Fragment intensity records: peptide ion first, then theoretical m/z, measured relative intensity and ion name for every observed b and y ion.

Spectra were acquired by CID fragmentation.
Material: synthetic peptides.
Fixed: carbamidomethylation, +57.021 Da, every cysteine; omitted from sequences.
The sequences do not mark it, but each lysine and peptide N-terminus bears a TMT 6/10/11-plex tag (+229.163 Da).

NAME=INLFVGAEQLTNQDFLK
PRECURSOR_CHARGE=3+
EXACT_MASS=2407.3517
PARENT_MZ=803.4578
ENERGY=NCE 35
m/z,intensidade,atribuição
343.254,5,b1
376.276,100,y1
440.260,3,y5++
457.297,5,b2
489.360,67,y2
547.806,8,y7++
570.381,14,b3
636.428,44,y3
717.450,30,b4
732.898,3,y10++
751.455,51,y4
768.417,3,y11++
816.518,52,b5
846.462,2,y13++
873.540,10,b6
879.514,32,y5
944.577,25,b7
976.538,11,y15++
993.557,27,y6
1073.619,21,b8
1094.604,29,y7
1201.678,19,b9
1207.688,5,y8
1314.762,17,b10
1335.747,2,y9
1415.810,10,b11
1464.790,2,y10
1529.853,3,b12

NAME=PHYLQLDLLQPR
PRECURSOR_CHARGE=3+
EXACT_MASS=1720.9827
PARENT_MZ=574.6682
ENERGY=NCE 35
m/z,intensidade,atribuição
175.119,1,y1
232.645,2,b2++
272.172,16,y2
314.176,20,b3++
370.718,16,b4++
371.216,7,y6++
400.230,22,y3
427.758,1,y7++
434.748,80,b5++
464.282,22,b2
491.290,31,b6++
513.314,34,y4
548.803,100,b7++
605.345,46,b8++
626.398,21,y5
627.345,23,b3
629.861,1,y10++
661.887,19,b9++
725.916,25,b10++
740.429,21,b4
741.425,62,y6
854.509,34,y7
868.488,7,b5
982.568,13,y8
1095.652,1,y9
1096.599,2,b7

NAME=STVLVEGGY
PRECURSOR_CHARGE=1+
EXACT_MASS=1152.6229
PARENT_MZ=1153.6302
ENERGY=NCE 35
m/z,intensidade,atribuição
418.250,13,b2
517.318,42,b3
630.402,83,b4
729.471,84,b5
858.513,100,b6
915.535,37,b7
972.556,41,b8